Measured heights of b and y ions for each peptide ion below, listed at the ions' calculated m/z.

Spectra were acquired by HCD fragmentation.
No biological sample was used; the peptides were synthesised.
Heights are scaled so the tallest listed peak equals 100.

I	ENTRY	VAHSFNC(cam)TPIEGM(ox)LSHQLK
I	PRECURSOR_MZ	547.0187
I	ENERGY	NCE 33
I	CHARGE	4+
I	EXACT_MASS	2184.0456
# peak_mz,RelativeIntensity,label
147.1128,21.3,y1
171.1128,5.1,b2
260.1969,13.4,y2
306.6768,1.7,y5++
308.1717,15.1,b3
328.6612,10.2,b6++
388.2554,11.3,y3
395.2037,11.4,b4
423.5604,22.3,y11+++
436.7366,2.9,y7++
465.2473,9.4,y8++
525.3143,17.6,y4
529.7686,20.6,y9++
542.2722,13.4,b5
586.3106,21.5,y10++
612.3464,27.4,y5
634.8370,100.0,y11++
656.3151,32.5,b6
685.3608,4.8,y12++
725.4304,16.1,y6
872.4658,4.6,y7
929.4873,29.2,y8
1058.5299,47.4,y9
1171.6140,8.7,y10
//

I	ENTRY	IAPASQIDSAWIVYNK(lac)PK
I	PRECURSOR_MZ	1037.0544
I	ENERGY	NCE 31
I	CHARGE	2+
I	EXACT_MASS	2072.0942
# peak_mz,RelativeIntensity,label
147.1128,20.5,y1
185.1284,14.3,b2
244.1656,92.4,y2
282.1812,20.3,b3
353.2183,16.3,b4
440.2504,9.1,b5
444.2816,29.0,y3
558.3246,18.9,y4
568.3090,25.9,b6
595.8320,6.2,y9++
639.3481,3.4,y10++
681.3930,10.0,b7
696.8615,7.7,y11++
721.3879,72.0,y5
817.4329,5.3,y13++
820.4564,41.0,y6
883.4520,9.6,b9
933.5404,47.9,y7
944.9938,77.1,y16++
1119.6198,100.0,y8
1140.5684,10.5,b11
1190.6569,17.9,y9
1253.6525,3.9,b12
1277.6888,50.8,y10
1392.7158,66.0,y11
1505.7998,30.5,y12
1633.8584,15.2,y13
1720.8905,6.7,y14
1791.9276,0.8,y15
1888.9803,2.7,y16
//

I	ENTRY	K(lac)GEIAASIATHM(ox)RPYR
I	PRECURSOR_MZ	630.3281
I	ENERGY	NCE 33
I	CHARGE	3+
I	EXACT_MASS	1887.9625
# peak_mz,RelativeIntensity,label
175.1190,27.7,y1
258.1448,54.5,b2
338.1823,5.9,y2
387.1874,97.3,b3
435.2350,4.4,y3
500.2715,6.4,b4
524.2613,11.0,y8++
580.8033,7.3,y9++
624.3193,23.8,y10++
659.8379,49.9,y11++
695.3564,100.0,y12++
751.8984,48.6,y13++
816.4197,37.3,y14++
844.9305,84.1,y15++
//

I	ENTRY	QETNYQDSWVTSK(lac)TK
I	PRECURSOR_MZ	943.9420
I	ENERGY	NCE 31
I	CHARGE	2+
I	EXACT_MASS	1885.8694
# peak_mz,RelativeIntensity,label
147.1128,33.2,y1
248.1605,48.6,y2
258.1085,49.6,b2
359.1561,36.1,b3
448.2766,32.0,y3
461.2556,5.5,y7++
535.3086,69.3,y4
626.3144,5.7,y10++
636.2624,5.3,b5
636.3563,100.0,y5
735.4247,48.9,y6
815.3914,15.6,y13++
921.5040,44.0,y7
1008.5360,53.8,y8
1123.5630,60.6,y9
1152.4592,3.3,b9
1251.6216,26.3,y10
1414.6849,2.0,y11
1528.7278,10.9,y12
1629.7755,29.3,y13
1758.8181,4.4,y14
//

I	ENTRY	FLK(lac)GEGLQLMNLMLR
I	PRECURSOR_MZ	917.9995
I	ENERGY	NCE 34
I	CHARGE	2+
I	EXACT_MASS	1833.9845
# peak_mz,RelativeIntensity,label
175.1190,28.6,y1
261.1598,10.6,b2
288.2030,9.1,y2
419.2435,7.6,y3
461.2758,24.9,b3
532.3276,5.6,y4
646.3705,13.5,y5
777.4109,23.6,y6
817.4454,3.2,b7
890.4951,38.2,y7
1018.5536,41.9,y8
1131.6377,13.9,y9
1188.6592,56.4,y10
1317.7018,20.3,y11
1374.7231,100.0,y12
1574.8394,20.0,y13
//

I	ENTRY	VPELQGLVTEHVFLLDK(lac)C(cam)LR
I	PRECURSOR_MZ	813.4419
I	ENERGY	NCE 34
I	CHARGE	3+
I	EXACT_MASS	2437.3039
# peak_mz,RelativeIntensity,label
175.1190,70.9,y1
197.1284,86.9,b2
288.2030,16.6,y2
326.1711,100.0,b3
439.2551,27.5,b4
567.3137,22.0,b5
602.3220,90.7,b11++
624.3351,19.3,b6
651.8563,16.6,b12++
725.3904,15.8,b13++
737.4192,58.3,b7
836.4876,21.0,b8
838.4745,6.4,b15++
907.9953,19.4,y14++
936.5060,16.7,y15++
1066.5779,40.0,b10
1203.6368,12.2,b11
//

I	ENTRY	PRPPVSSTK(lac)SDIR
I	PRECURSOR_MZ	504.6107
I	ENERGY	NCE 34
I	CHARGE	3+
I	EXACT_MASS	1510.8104
# peak_mz,RelativeIntensity,label
175.1190,34.8,y1
176.1106,2.2,b3++
224.6370,11.5,b4++
245.6346,0.9,y4++
254.1611,33.9,b2
274.1712,9.6,b5++
288.2030,100.0,y2
317.6872,6.5,b6++
345.6927,5.6,y5++
351.2139,19.4,b3
361.2032,2.9,b7++
396.2165,5.5,y6++
403.2299,8.3,y3
439.7325,2.8,y7++
490.2620,44.0,y4
547.3351,24.2,b5
629.8355,4.2,y11++
634.3671,16.6,b6
690.3781,44.2,y5
721.3992,8.6,b7
791.4258,24.2,y6
822.4468,5.4,b8
878.4578,18.5,y7
965.4898,20.6,y8
1064.5582,1.9,y9
//